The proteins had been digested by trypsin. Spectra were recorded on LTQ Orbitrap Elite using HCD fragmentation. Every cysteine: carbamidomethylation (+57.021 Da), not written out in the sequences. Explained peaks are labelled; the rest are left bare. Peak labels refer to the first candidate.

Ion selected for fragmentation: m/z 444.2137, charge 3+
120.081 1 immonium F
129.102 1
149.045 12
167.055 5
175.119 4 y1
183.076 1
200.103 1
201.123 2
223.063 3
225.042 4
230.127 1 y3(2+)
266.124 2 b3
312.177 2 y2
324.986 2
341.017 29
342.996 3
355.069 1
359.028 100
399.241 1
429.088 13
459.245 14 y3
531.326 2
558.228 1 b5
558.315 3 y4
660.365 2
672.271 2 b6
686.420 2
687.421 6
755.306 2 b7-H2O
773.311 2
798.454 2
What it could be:
- AGHYENTVFHR (confidence 90%)
Modifications: none
Chemical formula: C59H83N19O17
Explained intensity: 14%
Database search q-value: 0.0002